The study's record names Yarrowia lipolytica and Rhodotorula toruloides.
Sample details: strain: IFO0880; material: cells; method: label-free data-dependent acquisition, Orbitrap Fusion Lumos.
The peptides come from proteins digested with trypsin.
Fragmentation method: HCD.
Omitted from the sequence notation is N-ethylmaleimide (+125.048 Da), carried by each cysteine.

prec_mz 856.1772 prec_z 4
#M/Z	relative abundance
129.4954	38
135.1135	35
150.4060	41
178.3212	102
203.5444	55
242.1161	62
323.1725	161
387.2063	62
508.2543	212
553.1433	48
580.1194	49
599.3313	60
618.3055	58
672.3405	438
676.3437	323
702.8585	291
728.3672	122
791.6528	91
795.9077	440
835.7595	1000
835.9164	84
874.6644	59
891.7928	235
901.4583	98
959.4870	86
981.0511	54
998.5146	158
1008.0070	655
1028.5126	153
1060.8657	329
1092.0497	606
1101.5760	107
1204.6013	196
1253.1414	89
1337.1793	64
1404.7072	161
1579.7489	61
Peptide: (ac)-AQPPQGQPAPPQPAPPAHHAPPTHASSQPAQQR
Conf.: fairly confident, 90%
PTMs: acetylation on the N-terminus
Formula: C149H225N49O45
Precursor mass error: -0.8 ppm
Explained intensity: 79%
Bonds covered: 11 of 32
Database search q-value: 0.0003
Precursor neutral mass: 3420.680 Da
Order taken from the database: A1-Q2, P4-Q7, P8-A9, P11-Q12, P13-A14, P16-A20, P21-A25, S26-Q28, P29-R33
Annotation: 599.33 -> y5+, 901.46 -> y8+, 1404.71 -> y13+, 702.86 -> y13++, 959.49 -> y18++, 1008.01 -> y19++, 672.34 -> y19+++, 1092.05 -> y21++, 728.37 -> y21+++, 1204.60 -> y23++, 1253.14 -> y24++, 835.76 -> y24+++, 1337.18 -> y26++, 891.79 -> y26+++, 1028.51 -> y30+++, 1060.87 -> y31+++, 795.91 -> y31++++, 242.12 -> b2+, 323.17 -> int QPP, 508.25 -> int PPQGQ